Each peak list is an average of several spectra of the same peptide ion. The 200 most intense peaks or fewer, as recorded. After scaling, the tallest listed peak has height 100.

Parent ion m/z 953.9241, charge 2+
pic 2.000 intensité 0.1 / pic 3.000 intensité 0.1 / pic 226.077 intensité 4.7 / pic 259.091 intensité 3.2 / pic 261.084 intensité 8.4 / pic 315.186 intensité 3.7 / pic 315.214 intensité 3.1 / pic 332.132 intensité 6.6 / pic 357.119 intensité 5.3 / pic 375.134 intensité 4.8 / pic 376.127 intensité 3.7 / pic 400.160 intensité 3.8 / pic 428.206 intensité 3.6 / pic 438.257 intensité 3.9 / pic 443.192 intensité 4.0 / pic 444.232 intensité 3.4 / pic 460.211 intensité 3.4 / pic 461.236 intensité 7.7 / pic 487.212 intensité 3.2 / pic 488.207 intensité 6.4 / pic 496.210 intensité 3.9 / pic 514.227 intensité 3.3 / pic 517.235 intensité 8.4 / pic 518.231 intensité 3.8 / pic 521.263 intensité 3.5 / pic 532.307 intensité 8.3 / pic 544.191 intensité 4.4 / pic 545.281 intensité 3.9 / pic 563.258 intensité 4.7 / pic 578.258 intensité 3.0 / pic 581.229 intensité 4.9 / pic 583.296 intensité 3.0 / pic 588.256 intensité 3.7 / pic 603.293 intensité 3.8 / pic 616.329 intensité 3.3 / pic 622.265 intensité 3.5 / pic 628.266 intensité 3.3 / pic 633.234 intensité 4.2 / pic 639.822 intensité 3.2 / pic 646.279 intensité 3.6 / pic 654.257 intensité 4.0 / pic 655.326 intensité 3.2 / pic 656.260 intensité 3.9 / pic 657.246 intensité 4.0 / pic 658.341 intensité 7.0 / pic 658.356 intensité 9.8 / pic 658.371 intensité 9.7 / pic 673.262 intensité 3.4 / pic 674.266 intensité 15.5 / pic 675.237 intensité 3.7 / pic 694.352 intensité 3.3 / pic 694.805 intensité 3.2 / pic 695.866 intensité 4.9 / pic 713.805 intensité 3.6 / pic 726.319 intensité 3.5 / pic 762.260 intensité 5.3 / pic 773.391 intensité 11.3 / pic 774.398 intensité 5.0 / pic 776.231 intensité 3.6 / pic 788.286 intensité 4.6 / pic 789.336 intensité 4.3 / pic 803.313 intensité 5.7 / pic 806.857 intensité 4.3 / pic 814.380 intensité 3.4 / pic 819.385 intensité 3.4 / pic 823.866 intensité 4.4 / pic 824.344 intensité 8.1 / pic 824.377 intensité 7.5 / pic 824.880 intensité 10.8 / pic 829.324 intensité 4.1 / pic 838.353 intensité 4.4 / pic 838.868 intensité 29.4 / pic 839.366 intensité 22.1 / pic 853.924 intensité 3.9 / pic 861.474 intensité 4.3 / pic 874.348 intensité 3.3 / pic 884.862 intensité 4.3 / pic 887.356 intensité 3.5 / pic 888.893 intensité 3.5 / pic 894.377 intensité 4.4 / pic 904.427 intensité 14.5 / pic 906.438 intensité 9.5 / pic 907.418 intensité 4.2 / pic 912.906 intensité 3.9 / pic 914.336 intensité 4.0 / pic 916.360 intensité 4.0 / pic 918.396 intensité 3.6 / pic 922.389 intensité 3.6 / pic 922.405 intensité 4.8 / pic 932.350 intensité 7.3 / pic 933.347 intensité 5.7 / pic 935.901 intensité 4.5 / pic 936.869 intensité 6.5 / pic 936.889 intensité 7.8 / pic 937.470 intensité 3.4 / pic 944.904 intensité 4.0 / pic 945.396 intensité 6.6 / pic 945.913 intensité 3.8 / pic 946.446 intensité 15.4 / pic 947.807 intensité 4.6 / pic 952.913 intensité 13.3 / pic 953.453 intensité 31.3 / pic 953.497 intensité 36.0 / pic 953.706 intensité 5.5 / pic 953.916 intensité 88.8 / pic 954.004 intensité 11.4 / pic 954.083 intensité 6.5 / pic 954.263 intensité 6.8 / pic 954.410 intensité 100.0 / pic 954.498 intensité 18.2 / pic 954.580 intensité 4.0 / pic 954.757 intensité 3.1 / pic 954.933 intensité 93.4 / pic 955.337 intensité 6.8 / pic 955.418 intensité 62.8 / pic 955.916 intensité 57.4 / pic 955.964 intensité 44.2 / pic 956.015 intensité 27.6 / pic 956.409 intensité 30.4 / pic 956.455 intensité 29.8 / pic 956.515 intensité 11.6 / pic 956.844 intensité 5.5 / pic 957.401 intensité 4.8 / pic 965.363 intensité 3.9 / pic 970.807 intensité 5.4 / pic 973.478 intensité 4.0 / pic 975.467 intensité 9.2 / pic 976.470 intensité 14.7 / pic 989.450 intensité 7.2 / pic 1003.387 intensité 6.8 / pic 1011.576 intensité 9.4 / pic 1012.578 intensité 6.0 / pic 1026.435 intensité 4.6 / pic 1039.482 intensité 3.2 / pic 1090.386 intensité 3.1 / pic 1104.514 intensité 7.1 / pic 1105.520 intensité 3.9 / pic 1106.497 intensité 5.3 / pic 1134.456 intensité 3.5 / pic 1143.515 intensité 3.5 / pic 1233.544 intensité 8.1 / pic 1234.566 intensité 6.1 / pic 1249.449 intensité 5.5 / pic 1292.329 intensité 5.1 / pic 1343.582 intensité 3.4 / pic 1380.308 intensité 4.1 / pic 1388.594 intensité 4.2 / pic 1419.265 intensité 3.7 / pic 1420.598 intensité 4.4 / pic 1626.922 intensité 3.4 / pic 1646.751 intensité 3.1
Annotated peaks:
444.232 y4
545.281 y5 +T
658.371 y6 +L
773.391 y7 +D
904.427 y8 +M
975.467 y9 +A
1104.514 y10 +E
1233.544 y11 +E
1646.751 y15
823.866 y15^2
261.084 b2 +ME
375.134 b3 +N
488.207 b4 +L
674.266 b6 +GE
803.313 b7 +E
932.350 b8 +E
1003.387 b9 +A
1249.449 b11 +MD
357.119 b3-H2O
656.260 b6-H2O
657.246 b6-NH3
914.336 b8-H2O
460.211 a4
646.279 a6
944.904 prec-H2O^2
945.396 prec-NH3^2
953.916 prec^2
774.398 y7+i
824.377 y15^2+i
824.880 y15^2+2i
933.347 b8+i
945.913 prec-NH3^2+i
1105.520 y10+i
1234.566 y11+i
Interpretation: MENLGEEEAMDLTEPAK
Estimated confidence: 99%
Other contenders: none close
Modifications: none; Calculated monoisotopic mass: 1905.8336 Da

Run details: Sample source (organism): Zea mays. The method of fragmentation was CID.